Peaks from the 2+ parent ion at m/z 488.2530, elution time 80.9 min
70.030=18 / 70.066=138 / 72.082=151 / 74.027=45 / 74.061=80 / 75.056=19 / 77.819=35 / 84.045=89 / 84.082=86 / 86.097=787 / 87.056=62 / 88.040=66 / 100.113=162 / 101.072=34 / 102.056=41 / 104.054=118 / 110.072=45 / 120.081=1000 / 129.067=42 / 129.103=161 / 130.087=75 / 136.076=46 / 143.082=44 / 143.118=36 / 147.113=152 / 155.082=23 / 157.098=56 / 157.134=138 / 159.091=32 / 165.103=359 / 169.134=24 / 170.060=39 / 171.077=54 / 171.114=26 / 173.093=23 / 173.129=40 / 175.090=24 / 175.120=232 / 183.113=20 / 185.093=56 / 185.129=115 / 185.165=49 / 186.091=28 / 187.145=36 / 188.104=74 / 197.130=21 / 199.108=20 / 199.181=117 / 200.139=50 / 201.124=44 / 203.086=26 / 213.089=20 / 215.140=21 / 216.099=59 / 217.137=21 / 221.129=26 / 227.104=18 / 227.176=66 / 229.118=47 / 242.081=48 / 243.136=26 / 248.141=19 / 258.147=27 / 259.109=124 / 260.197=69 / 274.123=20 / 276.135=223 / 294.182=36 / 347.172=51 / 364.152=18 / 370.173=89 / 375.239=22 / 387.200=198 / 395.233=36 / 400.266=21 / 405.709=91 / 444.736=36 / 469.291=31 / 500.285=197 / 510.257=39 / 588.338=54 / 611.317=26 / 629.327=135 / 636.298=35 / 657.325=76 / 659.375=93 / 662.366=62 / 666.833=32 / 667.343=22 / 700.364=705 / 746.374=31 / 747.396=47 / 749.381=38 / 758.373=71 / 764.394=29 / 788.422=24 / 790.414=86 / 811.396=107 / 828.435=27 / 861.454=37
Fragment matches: y1+ (175.120), y3+ (387.200), y4+ (500.285), y5+ (629.327), y6+ (700.364), b2+ (276.135), b3+ (347.172), y3-NH3+ (370.173), y5-H2O+ (611.317), y7-NH3+ (811.396), y7-H2O++ (405.709), b2-NH3+ (259.109), a2+ (248.141), int PD-CO (185.093), int PD (213.089), int EI-CO (215.140), int EI (243.136), P immonium (70.066), E-H2O immonium (84.045), L/I immonium (86.097), D immonium (88.040), Q immonium (101.072), E immonium (102.056), F immonium (120.081)
Likeliest peptide: FQAEIPDR
Reliability: highly likely
PTMs: none; Formula: C43H66N12O14; Mass error: +9.5 ppm; Intensity explained: 51%; Bonds covered: 5 of 7; Source protein: Metastasis-associated protein MTA2 (Mta2, Q9R190); Location: 153-160; Observed mass: 974.491 Da

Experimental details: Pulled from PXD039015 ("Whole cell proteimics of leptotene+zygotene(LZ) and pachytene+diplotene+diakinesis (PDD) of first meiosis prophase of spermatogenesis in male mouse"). The material is from Mus musculus. Digested with trypsin. Acquisition: HCD on Q Exactive Plus.